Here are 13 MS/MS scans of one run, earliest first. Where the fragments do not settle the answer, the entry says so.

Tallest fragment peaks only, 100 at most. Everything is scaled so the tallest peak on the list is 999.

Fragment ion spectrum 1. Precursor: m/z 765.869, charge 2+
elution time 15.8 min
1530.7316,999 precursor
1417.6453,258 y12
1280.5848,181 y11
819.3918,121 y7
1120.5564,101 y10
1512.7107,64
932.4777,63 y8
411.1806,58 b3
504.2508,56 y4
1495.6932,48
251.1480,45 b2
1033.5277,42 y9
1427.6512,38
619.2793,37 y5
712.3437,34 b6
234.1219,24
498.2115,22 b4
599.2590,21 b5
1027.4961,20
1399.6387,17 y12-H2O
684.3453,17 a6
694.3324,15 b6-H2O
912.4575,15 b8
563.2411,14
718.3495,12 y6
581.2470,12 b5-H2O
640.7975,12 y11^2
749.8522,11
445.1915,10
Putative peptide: LHC(+57.02)STLTVDNSQR
Probability: 99%
Competing matches: none found
Neutral mass: 1529.723 Da

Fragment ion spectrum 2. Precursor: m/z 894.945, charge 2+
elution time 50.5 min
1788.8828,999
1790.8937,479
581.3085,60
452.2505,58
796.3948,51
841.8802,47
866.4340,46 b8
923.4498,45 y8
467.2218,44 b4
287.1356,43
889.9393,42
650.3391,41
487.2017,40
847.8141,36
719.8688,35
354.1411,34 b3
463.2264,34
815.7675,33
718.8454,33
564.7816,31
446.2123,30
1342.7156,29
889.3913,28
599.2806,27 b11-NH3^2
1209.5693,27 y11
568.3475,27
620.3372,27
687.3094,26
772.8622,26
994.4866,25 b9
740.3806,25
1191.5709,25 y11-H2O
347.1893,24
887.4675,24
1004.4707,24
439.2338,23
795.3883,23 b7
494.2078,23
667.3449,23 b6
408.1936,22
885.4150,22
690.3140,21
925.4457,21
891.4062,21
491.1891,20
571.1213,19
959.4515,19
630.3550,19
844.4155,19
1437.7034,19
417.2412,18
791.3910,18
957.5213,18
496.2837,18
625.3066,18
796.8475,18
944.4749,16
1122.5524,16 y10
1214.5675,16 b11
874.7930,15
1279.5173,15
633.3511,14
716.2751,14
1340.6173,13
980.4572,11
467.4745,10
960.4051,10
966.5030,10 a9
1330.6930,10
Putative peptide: SHELISQAQGYLEEGK
Probability: 90%
Competing matches: none found
Neutral mass: 1787.875 Da

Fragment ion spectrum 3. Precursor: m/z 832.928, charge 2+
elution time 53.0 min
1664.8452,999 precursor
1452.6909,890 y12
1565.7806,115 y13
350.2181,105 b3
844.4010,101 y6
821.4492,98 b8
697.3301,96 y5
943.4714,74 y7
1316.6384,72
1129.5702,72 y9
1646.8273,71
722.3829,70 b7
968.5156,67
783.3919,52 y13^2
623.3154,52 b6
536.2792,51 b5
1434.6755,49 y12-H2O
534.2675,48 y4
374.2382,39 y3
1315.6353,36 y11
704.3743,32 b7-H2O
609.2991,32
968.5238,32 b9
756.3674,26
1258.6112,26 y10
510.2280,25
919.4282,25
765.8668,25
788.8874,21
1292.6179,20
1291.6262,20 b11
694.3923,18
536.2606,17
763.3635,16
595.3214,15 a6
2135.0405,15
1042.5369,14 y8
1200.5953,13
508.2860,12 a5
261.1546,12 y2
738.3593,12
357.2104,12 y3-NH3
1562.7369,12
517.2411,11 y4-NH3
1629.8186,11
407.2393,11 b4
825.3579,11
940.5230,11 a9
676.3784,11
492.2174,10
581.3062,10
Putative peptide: VLHGESVVFYC(+57.02)LNK
Probability: 99%
Competing matches: none found
Neutral mass: 1663.841 Da

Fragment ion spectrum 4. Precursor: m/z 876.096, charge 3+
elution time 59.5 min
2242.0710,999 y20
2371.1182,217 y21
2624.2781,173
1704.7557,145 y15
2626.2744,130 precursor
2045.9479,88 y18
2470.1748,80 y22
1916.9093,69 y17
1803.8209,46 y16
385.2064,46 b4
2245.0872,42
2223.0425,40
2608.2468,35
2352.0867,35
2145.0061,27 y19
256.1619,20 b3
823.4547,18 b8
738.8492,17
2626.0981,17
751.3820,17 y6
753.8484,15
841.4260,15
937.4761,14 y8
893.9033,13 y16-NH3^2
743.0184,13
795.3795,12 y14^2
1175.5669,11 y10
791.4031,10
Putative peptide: GVVEPVELVDNGDQTHSVNYTPTR
Probability: 99%
Competing matches: none found
Neutral mass: 2625.266 Da

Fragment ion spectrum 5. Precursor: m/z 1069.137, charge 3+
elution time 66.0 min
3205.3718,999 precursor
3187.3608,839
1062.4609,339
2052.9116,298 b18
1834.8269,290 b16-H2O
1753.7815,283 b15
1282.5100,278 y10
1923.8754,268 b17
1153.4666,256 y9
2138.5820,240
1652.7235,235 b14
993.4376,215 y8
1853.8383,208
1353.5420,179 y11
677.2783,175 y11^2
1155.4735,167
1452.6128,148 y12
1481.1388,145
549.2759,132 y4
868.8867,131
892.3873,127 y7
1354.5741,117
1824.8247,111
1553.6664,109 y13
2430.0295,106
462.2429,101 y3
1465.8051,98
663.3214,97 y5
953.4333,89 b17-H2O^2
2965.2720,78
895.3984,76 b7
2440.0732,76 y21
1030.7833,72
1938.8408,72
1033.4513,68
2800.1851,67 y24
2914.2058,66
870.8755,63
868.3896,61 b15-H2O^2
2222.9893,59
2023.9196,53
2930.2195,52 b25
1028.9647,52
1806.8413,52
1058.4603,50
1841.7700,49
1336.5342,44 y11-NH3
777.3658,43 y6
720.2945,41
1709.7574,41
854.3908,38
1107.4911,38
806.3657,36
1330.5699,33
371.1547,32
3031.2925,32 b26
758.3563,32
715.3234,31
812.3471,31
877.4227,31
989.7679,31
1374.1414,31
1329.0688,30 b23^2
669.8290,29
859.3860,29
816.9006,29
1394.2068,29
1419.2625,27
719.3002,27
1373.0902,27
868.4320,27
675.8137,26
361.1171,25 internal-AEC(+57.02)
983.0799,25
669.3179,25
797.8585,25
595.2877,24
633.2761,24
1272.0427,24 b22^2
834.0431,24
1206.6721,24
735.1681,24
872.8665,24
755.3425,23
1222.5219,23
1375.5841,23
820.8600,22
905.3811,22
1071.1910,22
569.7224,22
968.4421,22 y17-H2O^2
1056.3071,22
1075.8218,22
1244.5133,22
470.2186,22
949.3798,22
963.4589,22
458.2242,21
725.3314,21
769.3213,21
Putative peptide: IEYSC(+57.02)IEGHYITGETVAEC(+57.02)TDNNSWTR
Probability: 99%
Competing matches: none found
Neutral mass: 3204.389 Da

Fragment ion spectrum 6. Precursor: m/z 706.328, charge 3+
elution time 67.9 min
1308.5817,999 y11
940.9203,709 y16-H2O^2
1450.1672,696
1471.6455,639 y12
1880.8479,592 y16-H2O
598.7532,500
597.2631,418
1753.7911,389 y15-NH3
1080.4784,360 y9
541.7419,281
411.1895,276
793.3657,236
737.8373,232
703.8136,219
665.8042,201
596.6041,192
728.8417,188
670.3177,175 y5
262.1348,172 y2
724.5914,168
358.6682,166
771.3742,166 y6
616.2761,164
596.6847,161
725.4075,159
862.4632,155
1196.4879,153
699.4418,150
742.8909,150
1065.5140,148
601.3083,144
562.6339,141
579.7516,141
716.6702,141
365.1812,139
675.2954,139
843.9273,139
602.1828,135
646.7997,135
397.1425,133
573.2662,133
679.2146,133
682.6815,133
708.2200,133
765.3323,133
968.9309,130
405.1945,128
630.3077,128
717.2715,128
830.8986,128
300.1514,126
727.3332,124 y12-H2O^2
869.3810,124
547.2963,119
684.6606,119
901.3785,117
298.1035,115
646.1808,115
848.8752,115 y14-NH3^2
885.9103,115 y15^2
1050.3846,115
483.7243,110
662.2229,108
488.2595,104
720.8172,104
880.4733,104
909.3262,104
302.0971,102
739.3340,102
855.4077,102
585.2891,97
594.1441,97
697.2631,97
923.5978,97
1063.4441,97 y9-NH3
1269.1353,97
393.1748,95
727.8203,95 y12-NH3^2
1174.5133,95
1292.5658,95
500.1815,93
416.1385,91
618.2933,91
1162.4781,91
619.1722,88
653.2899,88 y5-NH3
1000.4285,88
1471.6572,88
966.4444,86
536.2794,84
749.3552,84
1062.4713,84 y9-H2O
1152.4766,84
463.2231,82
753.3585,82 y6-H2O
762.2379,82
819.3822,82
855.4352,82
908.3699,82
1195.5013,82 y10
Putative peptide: FAQGELYIDDGHTFNFDK
Probability: 90%
Competing matches: none found
Neutral mass: 2115.962 Da

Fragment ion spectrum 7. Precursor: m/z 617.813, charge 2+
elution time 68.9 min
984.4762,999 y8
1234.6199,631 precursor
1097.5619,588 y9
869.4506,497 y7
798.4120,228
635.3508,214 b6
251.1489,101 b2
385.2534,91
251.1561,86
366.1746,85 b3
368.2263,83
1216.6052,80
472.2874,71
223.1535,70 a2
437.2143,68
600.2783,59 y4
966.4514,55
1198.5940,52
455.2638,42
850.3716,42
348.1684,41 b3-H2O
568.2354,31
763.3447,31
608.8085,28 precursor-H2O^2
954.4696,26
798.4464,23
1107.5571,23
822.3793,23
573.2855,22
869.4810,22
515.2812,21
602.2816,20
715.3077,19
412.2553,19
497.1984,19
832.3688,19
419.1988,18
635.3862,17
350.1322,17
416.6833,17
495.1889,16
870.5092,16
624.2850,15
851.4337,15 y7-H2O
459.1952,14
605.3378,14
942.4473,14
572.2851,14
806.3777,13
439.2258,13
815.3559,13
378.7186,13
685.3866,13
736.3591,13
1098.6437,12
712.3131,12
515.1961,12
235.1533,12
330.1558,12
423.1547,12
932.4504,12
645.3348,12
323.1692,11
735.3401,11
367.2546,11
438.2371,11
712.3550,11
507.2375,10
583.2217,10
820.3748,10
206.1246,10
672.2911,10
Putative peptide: HIDGVIDFYR
Probability: 90%
Competing matches: none found
Neutral mass: 1233.611 Da

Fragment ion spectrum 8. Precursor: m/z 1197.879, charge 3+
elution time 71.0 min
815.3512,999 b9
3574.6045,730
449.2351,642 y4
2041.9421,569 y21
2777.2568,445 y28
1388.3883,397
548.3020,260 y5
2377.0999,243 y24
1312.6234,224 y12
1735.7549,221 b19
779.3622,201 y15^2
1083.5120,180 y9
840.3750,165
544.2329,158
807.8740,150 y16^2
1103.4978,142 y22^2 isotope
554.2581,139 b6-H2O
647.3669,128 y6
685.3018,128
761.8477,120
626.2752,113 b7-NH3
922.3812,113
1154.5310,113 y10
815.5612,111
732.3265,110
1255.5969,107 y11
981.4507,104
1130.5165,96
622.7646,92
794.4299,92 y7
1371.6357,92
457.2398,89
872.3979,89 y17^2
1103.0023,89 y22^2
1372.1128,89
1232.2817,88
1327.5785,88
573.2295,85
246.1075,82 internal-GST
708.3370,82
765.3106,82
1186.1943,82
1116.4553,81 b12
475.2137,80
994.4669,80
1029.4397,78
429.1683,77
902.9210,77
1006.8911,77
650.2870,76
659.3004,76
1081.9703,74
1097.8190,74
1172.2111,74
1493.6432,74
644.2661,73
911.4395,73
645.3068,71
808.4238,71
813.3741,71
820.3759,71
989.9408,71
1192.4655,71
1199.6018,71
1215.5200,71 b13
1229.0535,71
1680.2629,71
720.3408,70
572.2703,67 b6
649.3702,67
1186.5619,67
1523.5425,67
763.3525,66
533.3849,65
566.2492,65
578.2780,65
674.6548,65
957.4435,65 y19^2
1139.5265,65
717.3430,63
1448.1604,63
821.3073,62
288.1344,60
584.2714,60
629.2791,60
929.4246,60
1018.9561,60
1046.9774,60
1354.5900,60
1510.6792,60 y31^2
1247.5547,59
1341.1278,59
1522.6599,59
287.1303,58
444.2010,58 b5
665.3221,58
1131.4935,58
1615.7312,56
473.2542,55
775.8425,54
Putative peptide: VGETGQAGDPGM(+15.99)VTAYGAGLEGGSTGTAC(+57.02)EFVVNTSK
Probability: 98%
Competing matches: none found
Neutral mass: 3590.615 Da

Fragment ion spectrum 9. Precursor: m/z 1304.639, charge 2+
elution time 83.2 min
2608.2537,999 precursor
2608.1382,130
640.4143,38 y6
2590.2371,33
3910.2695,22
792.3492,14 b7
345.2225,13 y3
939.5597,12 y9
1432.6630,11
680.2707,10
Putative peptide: NSFSQDIAEM(+15.99)GLDASSGELPVVGIR
Probability: 60%
Competing matches: none found
Neutral mass: 2607.263 Da

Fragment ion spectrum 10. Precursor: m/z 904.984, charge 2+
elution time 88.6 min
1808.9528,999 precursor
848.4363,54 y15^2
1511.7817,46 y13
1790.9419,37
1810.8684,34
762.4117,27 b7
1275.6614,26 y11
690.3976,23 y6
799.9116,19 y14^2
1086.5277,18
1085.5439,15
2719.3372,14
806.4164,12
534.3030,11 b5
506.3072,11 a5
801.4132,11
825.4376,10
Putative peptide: IPSHVEVIEDMLSALR
Probability: 90%
Competing matches: none found
Neutral mass: 1807.953 Da

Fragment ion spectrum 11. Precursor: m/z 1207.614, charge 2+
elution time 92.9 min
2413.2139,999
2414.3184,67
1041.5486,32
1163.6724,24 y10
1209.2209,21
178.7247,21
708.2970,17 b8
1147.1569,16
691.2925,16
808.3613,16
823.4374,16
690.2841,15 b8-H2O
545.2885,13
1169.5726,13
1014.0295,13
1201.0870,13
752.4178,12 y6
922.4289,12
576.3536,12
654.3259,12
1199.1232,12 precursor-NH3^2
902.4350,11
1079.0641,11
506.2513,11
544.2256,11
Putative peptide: GGGYGSTQPTM(+15.99)VVLQGLSEYLIK
Probability: 60%
Competing matches: none found
Neutral mass: 2413.213 Da

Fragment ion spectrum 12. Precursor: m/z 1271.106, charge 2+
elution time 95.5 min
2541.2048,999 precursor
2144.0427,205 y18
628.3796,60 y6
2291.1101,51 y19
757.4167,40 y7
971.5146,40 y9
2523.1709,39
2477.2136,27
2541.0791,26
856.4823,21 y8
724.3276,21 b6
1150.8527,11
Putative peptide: SYFPQTWM(+15.99)WDIVDVEPSGLVR
Probability: 90%
Competing matches: none found
Neutral mass: 2540.197 Da

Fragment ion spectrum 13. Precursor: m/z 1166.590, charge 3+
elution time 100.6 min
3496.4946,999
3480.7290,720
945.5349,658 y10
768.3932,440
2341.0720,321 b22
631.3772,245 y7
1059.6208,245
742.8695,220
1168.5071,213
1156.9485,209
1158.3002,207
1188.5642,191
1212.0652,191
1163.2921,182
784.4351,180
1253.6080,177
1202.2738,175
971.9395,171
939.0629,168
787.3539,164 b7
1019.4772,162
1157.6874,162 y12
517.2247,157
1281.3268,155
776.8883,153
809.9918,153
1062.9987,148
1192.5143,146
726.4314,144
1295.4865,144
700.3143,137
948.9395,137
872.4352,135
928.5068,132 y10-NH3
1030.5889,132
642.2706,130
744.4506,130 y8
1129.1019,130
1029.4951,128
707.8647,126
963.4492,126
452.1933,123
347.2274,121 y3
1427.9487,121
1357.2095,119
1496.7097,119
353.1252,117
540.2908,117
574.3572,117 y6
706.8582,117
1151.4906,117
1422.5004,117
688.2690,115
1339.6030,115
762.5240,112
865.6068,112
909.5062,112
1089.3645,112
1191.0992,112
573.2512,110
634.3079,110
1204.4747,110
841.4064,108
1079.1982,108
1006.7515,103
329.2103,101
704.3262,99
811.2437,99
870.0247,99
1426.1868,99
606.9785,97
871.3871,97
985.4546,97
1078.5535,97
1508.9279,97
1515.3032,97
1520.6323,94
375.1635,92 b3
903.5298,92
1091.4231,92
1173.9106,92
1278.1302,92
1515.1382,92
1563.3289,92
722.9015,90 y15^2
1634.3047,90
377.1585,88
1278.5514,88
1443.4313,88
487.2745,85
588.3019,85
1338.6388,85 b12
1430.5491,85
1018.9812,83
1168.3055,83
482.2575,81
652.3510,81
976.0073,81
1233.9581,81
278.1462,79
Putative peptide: NM(+15.99)LPDTVSSTYITLEGDSLADTVINSIGGAVLSK
Probability: 45%
Competing matches: NM(+15.99)LPDTVSSTYITIEGDSLADTVINSIGGAVLSK (prob. 45%)
Neutral mass: 3496.748 Da

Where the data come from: The enzyme used for digestion was trypsin. Spectra from timsTOF Pro.